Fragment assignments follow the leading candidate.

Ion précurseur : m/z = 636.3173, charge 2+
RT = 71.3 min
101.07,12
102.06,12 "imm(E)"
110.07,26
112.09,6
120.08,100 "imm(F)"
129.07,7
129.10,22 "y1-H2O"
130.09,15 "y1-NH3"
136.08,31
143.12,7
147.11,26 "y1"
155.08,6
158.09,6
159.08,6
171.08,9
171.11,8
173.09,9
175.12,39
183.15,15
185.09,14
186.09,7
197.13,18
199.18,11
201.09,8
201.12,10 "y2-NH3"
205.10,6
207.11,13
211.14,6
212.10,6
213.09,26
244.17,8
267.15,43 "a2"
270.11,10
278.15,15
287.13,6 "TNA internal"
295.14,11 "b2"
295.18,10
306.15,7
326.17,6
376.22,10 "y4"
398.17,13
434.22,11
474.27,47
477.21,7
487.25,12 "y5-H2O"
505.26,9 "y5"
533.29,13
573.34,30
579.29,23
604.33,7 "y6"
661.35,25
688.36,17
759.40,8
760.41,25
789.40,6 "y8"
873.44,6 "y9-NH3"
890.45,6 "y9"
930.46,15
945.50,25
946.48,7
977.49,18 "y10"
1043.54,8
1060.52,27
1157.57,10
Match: FFSTNAVEGTAK, very strong
Calculated monoisotopic mass: 1270.6194 Da
Precursor error: +0.5 ppm
Bond coverage: 7 of 11
Source protein: Sodium/potassium-transporting ATPase subunit alpha (eat-6, Q27461)
Protein positions: 222-233
Neutral mass: 1270.620 Da
Specificity: one end was not made by the enzyme
Order not fixed by the main ion series: N5-A6, G9-A11

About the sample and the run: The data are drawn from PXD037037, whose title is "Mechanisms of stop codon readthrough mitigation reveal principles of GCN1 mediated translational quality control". Organisms in this study: Caenorhabditis elegans and Homo sapiens. Digestion enzyme: trypsin. Acquired on Q Exactive HF with HCD.